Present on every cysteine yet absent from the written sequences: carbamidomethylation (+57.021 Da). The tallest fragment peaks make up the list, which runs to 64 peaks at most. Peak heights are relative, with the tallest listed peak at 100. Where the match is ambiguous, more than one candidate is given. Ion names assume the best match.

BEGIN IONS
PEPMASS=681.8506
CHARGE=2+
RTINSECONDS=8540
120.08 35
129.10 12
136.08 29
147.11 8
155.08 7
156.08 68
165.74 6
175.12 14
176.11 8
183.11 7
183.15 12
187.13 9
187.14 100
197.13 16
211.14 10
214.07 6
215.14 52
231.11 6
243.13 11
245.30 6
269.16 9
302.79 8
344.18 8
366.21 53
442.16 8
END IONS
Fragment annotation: Imm-Y (136.08); y1 (156.08); int PI-CO (183.15); a2 (187.14); b2-H2O (197.13); int PI (211.14); b2 (215.14); int LE (243.13); y2 (269.16); b3 (344.18); y3 (366.21); int DYY (442.16)
Likeliest peptide: TLEIDYYVPIH
How sure: 0.99
Modifications: none
Theoretical neutral mass: 1361.6867 Da
Explained intensity: 74%
Order taken from the database: T1-L2, I4-V8

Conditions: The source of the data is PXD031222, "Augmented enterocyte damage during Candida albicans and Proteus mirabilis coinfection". Organisms in this study: Candida albicans and Proteus mirabilis HI4320. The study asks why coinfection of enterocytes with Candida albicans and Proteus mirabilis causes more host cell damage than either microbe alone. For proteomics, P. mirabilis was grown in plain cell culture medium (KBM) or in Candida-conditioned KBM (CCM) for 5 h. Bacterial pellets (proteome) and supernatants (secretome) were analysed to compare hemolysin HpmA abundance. Recorded for this sample: strain: HI4320; medium: KBM cell culture medium; treatment: none (unconditioned medium); time: 5 h. Proteins were cut into peptides with trypsin. Instrument = Q Exactive HF.